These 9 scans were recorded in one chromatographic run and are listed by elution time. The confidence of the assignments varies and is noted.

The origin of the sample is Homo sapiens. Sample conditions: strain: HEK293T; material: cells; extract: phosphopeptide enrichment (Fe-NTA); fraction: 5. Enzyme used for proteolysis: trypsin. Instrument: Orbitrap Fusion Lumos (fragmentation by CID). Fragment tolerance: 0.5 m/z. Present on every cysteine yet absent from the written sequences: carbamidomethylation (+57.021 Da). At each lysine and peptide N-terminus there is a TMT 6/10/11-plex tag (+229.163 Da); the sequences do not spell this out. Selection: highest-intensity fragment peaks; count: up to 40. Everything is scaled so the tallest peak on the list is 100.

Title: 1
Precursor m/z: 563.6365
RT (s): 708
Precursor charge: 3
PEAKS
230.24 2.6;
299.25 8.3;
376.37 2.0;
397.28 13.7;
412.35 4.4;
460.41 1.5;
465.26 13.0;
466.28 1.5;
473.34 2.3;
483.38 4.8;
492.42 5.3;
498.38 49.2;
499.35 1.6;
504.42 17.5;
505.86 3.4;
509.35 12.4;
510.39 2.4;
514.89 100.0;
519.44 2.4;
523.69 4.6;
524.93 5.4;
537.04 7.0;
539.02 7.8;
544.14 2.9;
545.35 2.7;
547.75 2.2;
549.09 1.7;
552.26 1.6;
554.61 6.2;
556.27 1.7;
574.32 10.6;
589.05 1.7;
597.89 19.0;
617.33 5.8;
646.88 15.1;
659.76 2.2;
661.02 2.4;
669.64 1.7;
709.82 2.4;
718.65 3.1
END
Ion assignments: 397.28 b1; 509.35 b5-98(2+); 514.89 y5(2+); 574.32 y3; 597.89 b6-18(2+) or y7-98(2+); 646.88 y7(2+)
Assignment: S[Phospho]PS[Phospho]PKPTK
How sure: almost certain, 99%
Modified residues: phosphorylation on S1 and phosphorylation on S3
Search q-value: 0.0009
Protein's organism: Homo sapiens

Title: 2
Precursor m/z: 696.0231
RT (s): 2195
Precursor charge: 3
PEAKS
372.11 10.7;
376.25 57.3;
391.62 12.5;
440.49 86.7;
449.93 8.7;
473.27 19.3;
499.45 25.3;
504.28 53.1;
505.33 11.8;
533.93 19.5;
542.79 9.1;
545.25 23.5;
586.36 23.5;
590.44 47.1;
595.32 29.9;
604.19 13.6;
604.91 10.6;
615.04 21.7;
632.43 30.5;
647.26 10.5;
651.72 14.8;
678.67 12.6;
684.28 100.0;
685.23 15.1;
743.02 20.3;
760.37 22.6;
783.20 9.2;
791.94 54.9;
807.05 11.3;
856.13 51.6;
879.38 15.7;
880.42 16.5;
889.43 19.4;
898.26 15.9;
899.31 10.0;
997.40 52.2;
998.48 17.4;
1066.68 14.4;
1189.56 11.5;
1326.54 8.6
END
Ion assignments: 376.25 y1; 440.49 b7-18(2+); 449.93 b7(2+); 499.45 b8(2+); 504.28 y2; 505.33 y2+i; 533.93 b9-18(2+); 542.79 b9(2+); 545.25 y7(2+); 590.44 b10-18(2+); 595.32 y8(2+); 615.04 b11-98(2+); 632.43 y3; 684.28 a5; 743.02 b13-98(2+); 760.37 y4; 791.94 b13(2+); 807.05 b14-98(2+); 856.13 b14(2+); 889.43 y5; 898.26 b7; 899.31 b7+i; 997.40 b8; 998.48 b8+i; 1326.54 b11
Assignment: SGS[Phospho]NGSVVSLEQQQK
How sure: more likely than not, 65%
Alternative assignments: S[Phospho]GSNGSVVSLEQQQK, less likely, 25%; SGSNGS[Phospho]VVSLEQQQK, less likely, 10%
Same sequence; the site is what is uncertain.
Protein's organism: Homo sapiens

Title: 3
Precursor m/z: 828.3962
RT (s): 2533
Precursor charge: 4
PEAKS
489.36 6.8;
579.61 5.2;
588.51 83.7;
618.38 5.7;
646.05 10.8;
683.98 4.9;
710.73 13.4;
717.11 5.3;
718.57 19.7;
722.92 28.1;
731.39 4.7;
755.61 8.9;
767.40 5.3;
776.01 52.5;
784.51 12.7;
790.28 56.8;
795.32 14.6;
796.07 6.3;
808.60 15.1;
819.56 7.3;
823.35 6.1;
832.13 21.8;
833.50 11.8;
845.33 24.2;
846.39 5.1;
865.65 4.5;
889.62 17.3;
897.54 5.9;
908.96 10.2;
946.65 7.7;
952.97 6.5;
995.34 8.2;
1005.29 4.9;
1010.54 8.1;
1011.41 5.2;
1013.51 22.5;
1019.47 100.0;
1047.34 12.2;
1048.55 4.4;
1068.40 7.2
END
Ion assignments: 489.36 y2; 588.51 y6(2+); 618.38 y3; 646.05 y7(2+); 683.98 b10(2+); 710.73 y8(2+); 718.57 b11-98(2+); 731.39 y4; 755.61 y14(3+); 767.40 b11(2+); 776.01 b12-98(2+); 790.28 y16-98(3+); 832.13 y10(2+); 845.33 b6; 846.39 b6+i; 889.62 y11(2+); 897.54 b14-98(2+); 908.96 b20-98(3+); 1019.47 b16-98(2+); 1047.34 b8; 1068.40 b16(2+)
Assignment: QNGSNDSDRYS[Phospho]DNEEDSKIELK
How sure: more likely than not, 75%
Alternative assignments: QNGSNDS[Phospho]DRYSDNEEDSKIELK, less likely, 20%
Same sequence; the site is what is uncertain.
Protein's organism: Homo sapiens

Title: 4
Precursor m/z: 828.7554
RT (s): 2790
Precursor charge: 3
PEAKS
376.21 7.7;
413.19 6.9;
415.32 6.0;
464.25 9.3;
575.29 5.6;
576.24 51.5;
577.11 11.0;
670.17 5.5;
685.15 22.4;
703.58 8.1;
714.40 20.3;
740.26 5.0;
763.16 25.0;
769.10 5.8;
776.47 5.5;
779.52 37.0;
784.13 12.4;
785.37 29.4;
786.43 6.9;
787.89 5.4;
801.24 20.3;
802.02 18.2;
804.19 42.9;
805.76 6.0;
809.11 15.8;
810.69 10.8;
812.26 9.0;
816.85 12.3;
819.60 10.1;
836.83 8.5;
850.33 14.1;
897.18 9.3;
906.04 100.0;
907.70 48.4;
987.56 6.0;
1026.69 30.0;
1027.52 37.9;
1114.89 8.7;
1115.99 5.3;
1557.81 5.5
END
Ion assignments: 376.21 y1; 415.32 b5-98(2+); 464.25 b5(2+) or b6-98(2+); 576.24 b3-98; 577.11 b3-98+i; 714.40 y4; 740.26 b11-18(2+); 779.52 y13(2+); 784.13 b12-18(2+); 785.37 y5; 786.43 y5+i; 801.24 b13-98(2+); 836.83 b14-98(2+); 850.33 b13(2+); 897.18 y15-18(2+); 906.04 y15(2+); 987.56 y7; 1557.81 y13
Assignment: NYS[Phospho]PRPESGTVSDAPQLK
How sure: highly likely, 90%
Modified residues: phosphorylation on S3
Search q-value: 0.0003
Protein's organism: Homo sapiens

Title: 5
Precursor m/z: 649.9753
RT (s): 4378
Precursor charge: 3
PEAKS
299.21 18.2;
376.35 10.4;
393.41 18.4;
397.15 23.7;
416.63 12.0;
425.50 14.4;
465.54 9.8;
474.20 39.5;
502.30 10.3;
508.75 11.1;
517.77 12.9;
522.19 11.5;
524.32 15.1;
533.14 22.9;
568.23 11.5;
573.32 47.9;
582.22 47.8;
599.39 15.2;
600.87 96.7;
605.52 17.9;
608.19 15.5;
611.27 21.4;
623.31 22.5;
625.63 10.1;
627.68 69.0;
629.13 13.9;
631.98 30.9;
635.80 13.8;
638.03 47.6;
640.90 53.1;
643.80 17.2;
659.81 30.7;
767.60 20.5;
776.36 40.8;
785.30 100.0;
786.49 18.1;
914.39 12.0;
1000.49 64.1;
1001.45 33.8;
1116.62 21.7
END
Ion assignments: 393.41 y6(2+); 397.15 b1; 416.63 b5(2+); 474.20 b6(2+); 502.30 y4; 508.75 b7-18(2+); 517.77 b7(2+); 533.14 b8-98(2+); 573.32 b8-18(2+); 582.22 b8(2+); 608.19 b3; 627.68 y10(2+); 776.36 y13(2+); 785.30 y6; 786.49 y6+i; 914.39 y7; 1116.62 y9
Assignment: S[Phospho]PNSHDSEPWTLLR
How sure: almost certain, 99%
Modified residues: phosphorylation on S1
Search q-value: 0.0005
Protein's organism: Homo sapiens

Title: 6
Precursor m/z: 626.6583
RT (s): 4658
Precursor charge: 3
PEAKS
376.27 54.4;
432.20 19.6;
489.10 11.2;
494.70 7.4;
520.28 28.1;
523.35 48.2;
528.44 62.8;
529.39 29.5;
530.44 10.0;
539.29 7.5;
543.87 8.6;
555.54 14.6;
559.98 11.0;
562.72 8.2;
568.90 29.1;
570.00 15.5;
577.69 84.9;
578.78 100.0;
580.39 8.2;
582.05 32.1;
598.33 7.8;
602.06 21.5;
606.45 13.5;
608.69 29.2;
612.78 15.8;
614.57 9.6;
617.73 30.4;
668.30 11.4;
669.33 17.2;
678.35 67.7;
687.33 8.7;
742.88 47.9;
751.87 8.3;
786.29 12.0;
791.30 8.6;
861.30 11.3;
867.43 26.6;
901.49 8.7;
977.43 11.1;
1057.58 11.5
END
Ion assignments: 376.27 y1; 432.20 a2; 489.10 y6(2+); 494.70 b7(2+); 523.35 y2; 606.45 y3-18; 669.33 b4-18 or b10-18(2+); 678.35 b10(2+); 687.33 b4; 742.88 b11-18(2+); 751.87 b11(2+); 786.29 b5; 901.49 b6; 977.43 y6; 1057.58 b8-98
Assignment: TENLVDSS[Phospho]VTFK
How sure: more likely than not, 80%
Alternative assignments: TENLVDS[Phospho]SVTFK, less likely, 15%
Same sequence; the site is what is uncertain.
Protein's organism: Homo sapiens

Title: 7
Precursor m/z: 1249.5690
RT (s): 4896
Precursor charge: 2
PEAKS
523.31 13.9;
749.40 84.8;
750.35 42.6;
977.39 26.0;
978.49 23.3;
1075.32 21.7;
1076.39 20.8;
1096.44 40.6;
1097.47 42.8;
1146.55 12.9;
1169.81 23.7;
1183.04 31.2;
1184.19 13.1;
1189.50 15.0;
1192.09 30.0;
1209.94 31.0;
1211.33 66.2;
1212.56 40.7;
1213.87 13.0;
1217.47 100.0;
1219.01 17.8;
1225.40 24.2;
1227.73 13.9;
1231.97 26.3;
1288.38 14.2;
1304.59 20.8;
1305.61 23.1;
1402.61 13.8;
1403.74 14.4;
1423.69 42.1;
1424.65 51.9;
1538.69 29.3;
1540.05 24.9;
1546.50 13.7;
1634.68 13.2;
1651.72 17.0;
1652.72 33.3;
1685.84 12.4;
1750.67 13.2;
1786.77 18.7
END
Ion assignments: 523.31 y2; 749.40 y4; 750.35 y4+i; 977.39 b7-98; 1075.32 b7; 1096.44 y7; 1189.50 b9-98; 1211.33 y8; 1304.59 b10-98; 1402.61 b10; 1403.74 b10+i; 1423.69 y10; 1651.72 b13-98
Assignment: SQS[Phospho]TTFNPDDMSEPEFK
How sure: less likely, 30%
Alternative assignments: S[Phospho]QSTTFNPDDMSEPEFK, less likely, 20%; SQST[Phospho]TFNPDDMSEPEFK, less likely, 20%; SQSTT[Phospho]FNPDDMSEPEFK, less likely, 20%
Same sequence; the site is what is uncertain.
Protein's organism: Homo sapiens

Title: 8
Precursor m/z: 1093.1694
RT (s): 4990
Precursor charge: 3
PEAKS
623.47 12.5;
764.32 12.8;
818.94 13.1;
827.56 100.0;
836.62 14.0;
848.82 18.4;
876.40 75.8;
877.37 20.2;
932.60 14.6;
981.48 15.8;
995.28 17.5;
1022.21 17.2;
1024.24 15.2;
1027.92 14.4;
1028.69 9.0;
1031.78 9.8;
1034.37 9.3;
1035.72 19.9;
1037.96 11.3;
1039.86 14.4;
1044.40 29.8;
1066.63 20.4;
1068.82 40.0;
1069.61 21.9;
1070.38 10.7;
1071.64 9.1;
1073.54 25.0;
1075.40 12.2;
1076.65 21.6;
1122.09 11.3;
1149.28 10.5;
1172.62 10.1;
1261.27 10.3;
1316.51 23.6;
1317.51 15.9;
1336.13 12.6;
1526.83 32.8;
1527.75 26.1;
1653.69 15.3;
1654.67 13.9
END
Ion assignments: 623.47 b10(2+); 818.94 y14-18(2+); 827.56 y15-98(2+) or y14(2+); 876.40 y15(2+); 932.60 y17-98(2+) or y16(2+); 981.48 y17(2+); 1261.27 b23-98(2+); 1316.51 b11 or y11-17; 1526.83 b13; 1527.75 b13+i; 1653.69 y15-98
Assignment: SHNVAAGSYEAPLPPGS[Phospho]FHGDFAYGTYR
How sure: more likely than not, 80%
Alternative assignments: SHNVAAGSYEAPLPPGSFHGDFAYGT[Phospho]YR, less likely, 5%
Same sequence; the site is what is uncertain.
Protein's organism: Homo sapiens

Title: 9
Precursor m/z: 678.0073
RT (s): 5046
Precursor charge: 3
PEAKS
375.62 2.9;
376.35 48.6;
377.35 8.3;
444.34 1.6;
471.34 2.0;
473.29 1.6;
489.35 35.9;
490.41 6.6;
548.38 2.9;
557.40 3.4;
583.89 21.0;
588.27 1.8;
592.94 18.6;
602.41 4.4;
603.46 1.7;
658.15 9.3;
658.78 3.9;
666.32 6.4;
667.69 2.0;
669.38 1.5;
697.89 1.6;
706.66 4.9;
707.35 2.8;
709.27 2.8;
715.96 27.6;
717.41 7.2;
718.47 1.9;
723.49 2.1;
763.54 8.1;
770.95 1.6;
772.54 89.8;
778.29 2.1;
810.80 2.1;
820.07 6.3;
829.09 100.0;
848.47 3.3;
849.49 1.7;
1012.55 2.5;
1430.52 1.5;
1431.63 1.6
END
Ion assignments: 376.35 y1; 377.35 y1+i; 471.34 y2-18; 489.35 y2; 490.41 y2+i; 548.38 b8-18(2+); 557.40 b8(2+); 583.89 b9-18(2+); 592.94 b9(2+); 602.41 y3; 603.46 y3+i; 658.15 b10(2+); 706.66 b11-18(2+); 709.27 b4; 715.96 b11(2+); 717.41 y4; 718.47 y4+i; 723.49 b12-98(2+); 763.54 b12-18(2+); 772.54 b12(2+); 778.29 b5-18; 820.07 b13-18(2+); 829.09 b13(2+); 848.47 y5; 849.49 y5+i; 1012.55 b7; 1430.52 b11; 1431.63 b11+i
Assignment: SS[Phospho]PQSTDTAMDLLK
How sure: more likely than not, 80%
Alternative assignments: S[Phospho]SPQSTDTAMDLLK, less likely, 15%
Same sequence; the site is what is uncertain.
Protein's organism: Homo sapiens